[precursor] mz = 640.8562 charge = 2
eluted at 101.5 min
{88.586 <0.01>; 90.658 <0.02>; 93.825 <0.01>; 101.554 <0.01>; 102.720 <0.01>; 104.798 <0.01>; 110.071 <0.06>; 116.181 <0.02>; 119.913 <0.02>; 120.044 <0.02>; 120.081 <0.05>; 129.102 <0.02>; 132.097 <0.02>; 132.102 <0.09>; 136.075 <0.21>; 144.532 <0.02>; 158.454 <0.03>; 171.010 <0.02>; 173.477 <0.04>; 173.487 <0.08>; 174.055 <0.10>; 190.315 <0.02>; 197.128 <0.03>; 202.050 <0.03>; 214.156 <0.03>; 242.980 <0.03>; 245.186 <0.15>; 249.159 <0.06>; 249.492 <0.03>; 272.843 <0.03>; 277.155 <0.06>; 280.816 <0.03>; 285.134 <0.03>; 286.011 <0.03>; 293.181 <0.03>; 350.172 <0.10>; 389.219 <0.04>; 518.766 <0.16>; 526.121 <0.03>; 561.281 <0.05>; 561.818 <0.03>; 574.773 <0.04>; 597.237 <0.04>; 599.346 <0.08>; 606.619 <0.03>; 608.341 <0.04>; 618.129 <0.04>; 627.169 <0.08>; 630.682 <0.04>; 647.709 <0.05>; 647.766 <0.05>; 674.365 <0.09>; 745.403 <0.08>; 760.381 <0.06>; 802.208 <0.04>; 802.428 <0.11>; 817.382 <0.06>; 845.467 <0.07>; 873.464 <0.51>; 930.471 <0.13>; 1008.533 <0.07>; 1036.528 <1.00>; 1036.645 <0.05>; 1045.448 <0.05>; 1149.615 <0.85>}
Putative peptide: YLFHIAGAYLL
Conf.: 99%
Elemental formula: C65H93N13O14
Mass error: +1.1 ppm
Share of listed intensity explained: 67%
Species: Homo sapiens
Observed mass: 1279.698 Da
Order not shown by the fragments: Y1-L2, F3-H4
Assignments:
- 110.071: immonium H
- 120.081: immonium F
- 132.102: y1
- 136.075: immonium Y
- 245.186: y2
- 249.159: a2
- 277.155: b2
- 285.134: internal FH
- 518.766: b9^2+
- 561.281: b4
- 674.365: b5
- 745.403: b6
- 802.428: b7
- 845.467: a8
- 873.464: b8
- 1008.533: a9
- 1036.528: b9
- 1149.615: b10

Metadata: The biological material was derived from Homo sapiens. Sample details: run type: fraction series; strain: SK-N-MC expressing HLA-A*02:01; material: cells; health: Ewing sarcoma; treatment: untreated; extract: HLA class I peptides (bb7.2 immunoprecipitation); fraction: 10. Measurement was carried out with no protease digestion. The measurements were made on Orbitrap Fusion.